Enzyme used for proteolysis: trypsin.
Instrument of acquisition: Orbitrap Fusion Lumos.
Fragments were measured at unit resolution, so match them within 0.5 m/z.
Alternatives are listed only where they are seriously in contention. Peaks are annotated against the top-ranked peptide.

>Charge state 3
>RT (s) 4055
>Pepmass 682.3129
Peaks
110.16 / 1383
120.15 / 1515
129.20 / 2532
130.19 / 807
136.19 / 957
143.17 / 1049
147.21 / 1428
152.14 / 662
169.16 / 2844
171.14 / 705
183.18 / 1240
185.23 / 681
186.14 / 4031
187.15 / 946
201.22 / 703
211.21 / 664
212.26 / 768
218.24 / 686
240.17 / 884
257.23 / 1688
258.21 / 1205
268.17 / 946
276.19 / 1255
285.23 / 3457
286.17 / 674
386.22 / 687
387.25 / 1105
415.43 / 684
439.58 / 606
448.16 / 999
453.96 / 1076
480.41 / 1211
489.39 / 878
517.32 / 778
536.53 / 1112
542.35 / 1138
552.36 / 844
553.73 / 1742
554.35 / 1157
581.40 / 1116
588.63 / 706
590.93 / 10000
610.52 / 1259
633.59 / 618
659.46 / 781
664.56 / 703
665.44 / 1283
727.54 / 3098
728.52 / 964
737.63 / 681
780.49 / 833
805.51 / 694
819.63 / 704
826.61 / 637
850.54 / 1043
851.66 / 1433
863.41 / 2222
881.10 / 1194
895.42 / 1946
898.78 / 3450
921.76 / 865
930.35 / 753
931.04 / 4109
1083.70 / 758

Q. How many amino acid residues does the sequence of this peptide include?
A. It contains 17 residues.

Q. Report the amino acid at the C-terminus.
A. Lysine (K).

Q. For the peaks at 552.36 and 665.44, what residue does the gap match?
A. For a gap of 113.08, the match is leucine or isoleucine (L/I), with residue mass 113.08.

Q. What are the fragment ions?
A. b2 at 186.14, b2-17 at 169.16, y1-18 or b3^2 at 129.20, b3 at 257.23, Imm-F at 120.15, y13^2 at 851.66, y1 at 147.21, y5 at 665.44, y2 at 276.19, b6-18 at 554.35, y3-18 at 387.25, b3-17 at 240.17, y4 at 552.36, y6 at 780.49, y10^2 at 659.46, y11^2 at 737.63, b11^2 at 633.59

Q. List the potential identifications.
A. GQASLDRFDFQDLM[+15.9949]EEK [very high]

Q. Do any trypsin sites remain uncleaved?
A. 1, after R7.

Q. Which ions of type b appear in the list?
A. b2, b3 and b11.

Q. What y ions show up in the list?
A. y1, y2, y4, y5, y6, y10, y11 and y13.

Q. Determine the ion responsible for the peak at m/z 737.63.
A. It is y11^2 at m/z 737.63: the last 11 residues (RFDFQDLMEEK), charge 2+.